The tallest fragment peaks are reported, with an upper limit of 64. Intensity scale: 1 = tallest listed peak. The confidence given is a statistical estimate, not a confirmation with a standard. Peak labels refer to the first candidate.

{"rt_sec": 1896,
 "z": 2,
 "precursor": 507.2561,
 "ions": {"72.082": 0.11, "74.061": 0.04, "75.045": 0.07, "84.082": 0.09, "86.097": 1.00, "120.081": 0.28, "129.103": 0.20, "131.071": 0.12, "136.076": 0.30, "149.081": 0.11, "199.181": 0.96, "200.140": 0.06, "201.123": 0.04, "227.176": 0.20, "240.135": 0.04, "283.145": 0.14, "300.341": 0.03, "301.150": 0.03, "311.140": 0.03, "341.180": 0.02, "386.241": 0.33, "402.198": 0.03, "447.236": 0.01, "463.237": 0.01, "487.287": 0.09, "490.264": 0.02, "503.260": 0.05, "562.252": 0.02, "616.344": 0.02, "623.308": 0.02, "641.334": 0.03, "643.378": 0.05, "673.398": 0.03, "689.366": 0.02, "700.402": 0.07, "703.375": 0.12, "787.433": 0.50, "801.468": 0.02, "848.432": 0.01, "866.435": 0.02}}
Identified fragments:
y4	503.260
y5 +I	616.344
y6 +S	703.375
y7 +Y	866.435
b2 +FY	311.140
y1-H2O	129.103
y7-H2O	848.432
a2	283.145
imm K-NH3	84.082
imm L/I	86.097
imm F	120.081
imm Y	136.076
Rank 1: FYSINQNK
Est. probability: 99%
Modified residues: none | Formula: C46H68N12O14 | Monoisotopic mass: 1012.4978 Da | Precursor mass error: -0.1 ppm | Intensity explained: 42% | Cleavages seen: 4 of 7 | Source protein: Heat shock protein 90, putative (PF3D7_1118200, Q8III6) | Location: 634-641 | Residues the ladder does not order: N5-K8

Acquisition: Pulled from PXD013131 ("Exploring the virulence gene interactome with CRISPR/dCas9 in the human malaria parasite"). The origin of the sample is Plasmodium falciparum 3D7. The peptides result from digestion with trypsin. Fragment spectra were generated by HCD and measured on Q Exactive HF-X.